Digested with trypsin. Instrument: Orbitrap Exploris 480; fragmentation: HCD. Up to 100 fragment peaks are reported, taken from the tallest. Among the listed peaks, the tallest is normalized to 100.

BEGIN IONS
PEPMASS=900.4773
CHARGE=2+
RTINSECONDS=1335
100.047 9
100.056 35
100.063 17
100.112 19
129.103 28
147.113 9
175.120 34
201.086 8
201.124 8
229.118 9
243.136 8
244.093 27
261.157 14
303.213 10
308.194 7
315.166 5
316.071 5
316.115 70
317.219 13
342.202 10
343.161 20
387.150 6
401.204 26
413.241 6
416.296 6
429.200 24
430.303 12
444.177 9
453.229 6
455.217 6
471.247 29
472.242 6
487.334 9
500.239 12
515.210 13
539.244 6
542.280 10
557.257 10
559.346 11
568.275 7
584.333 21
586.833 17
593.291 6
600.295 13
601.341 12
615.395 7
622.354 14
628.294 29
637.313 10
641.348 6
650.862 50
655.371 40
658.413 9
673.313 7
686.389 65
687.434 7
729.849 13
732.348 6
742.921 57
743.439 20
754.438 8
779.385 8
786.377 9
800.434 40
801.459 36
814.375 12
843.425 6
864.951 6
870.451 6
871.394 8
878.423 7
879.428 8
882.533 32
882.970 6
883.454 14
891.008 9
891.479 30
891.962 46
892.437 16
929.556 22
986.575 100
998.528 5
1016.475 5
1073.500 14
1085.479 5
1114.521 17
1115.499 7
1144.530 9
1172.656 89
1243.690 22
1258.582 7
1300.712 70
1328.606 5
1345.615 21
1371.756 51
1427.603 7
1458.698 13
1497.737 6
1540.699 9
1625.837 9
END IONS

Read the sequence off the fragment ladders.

The 2+ precursor ion, m/z 900.4773, has neutral mass 1798.940 Da.

From the C-terminus, the y series, with water plus one proton (19.018) as its origin:
y1 175.120: +156.102 = R
y2 303.213: +128.093 = K
y3 416.296: +113.083 = L/I
y4 487.334: +71.038 = A
y5 615.395: +128.061 = Q
y? 801.459: +186.064 = a mass that would fit W, or A + D, or E + G
y? 929.556: +128.097 = K
y? 986.575: +57.019 = G
y? 1172.656: +186.081 = W
y? 1243.690: +71.034 = A
y? 1300.712: +57.022 = G
y? 1371.756: +71.044 = A
From the final y ion to the whole peptide (MH+): 428.19 = an unassigned stretch

Start at 1.007 (a proton) and follow the b series from the N-terminus:
b2 201.086: +200.079 = a mass that would fit A + E, or C + P
b3 316.115: +115.029 = D
b4 429.200: +113.085 = L/I
b5 500.239: +71.039 = A
b6 557.257: +57.018 = G
b7 628.294: +71.037 = A
b8 814.375: +186.081 = W
b9 871.394: +57.019 = G
b11 1114.521: +243.127 = a mass that would fit D + K, or R + S
b? 1497.737: +383.216 = an unassigned stretch
b? 1625.837: +128.100 = K
Subtracting water and the last b ion from MH+: 156.10 = R

The complement of y 801.459 lies 115.03 from b 1114.521: D
The complement of y 615.395 lies 71.04 from b 1114.521: A

Combined: <200.079>DLAGAWGKDAQALKR. These steps give only the mass of each gap. Leu and Ile weigh the same, so both are written L.

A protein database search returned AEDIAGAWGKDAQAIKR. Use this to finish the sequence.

AE accounts for the 200.079 gap (calc. 200.080).
Whole peptide: calculated 1798.933 Da, measured 1798.940.

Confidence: 99%
Interpreted peaks:
ion	m/z
y1	175.120
b2	201.086
int. DI-CO	201.124
int. DI	229.118
y2	303.213
int. KDA	315.166
b3	316.115
a4	401.204
y3	416.296
b4	429.200
a5	472.242
y4	487.334
b5	500.239
b6-H2O	539.244
b6	557.257
y10++	586.833
b12++	593.291
y5	615.395
y11++	622.354
b7	628.294
y12++	650.862
y13++	686.389
y14++	742.921
a8	786.377
y15++	800.434
y7	801.459
b8	814.375
y16++	864.951
b9	871.394
parent-H2O++	891.479
parent-NH3++	891.962
y8	929.556
y9	986.575
b11	1114.521
y10	1172.656
y11	1243.690
y12	1300.712
y13	1371.756
b15	1497.737
b16	1625.837